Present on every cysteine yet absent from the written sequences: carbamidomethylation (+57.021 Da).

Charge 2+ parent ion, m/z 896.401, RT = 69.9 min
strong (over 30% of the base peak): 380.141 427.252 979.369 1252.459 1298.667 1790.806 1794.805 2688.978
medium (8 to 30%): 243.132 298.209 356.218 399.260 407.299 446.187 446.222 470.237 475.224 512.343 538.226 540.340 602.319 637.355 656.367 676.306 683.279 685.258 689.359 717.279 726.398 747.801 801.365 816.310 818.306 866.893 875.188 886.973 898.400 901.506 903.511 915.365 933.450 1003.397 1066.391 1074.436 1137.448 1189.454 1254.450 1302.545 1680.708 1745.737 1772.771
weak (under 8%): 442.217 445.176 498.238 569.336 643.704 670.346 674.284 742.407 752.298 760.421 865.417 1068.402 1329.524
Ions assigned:
| m/z | ion |
|---|---|
| 298.209 | b3 |
| 356.218 | LLE internal |
| 399.260 | a4 |
| 427.252 | b4 |
| 512.343 | a5 |
| 538.226 | y4 |
| 540.340 | b5 |
| 637.355 | b6-H2O |
| 674.284 | y11-H2O²⁺ |
| 683.279 | y11²⁺ |
| 685.258 | y5 |
| 726.398 | b7 |
| 747.801 | y12²⁺ |
| 752.298 | y6-CH4SO |
| 816.310 | y6 |
| 915.365 | y7-CH4SO |
| 979.369 | y7 |
| 1066.391 | y8 |
| 1137.448 | y9 |
| 1252.459 | y10 |
First choice: ALLELDASYMM[+15.9949]EM[+15.9949]SR, high
Chemical formula: C74H122N18O27S3; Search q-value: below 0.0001; Precursor neutral mass: 1790.787 Da

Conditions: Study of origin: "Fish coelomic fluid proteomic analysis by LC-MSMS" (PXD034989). Digestion enzyme: trypsin. MS used: timsTOF Pro.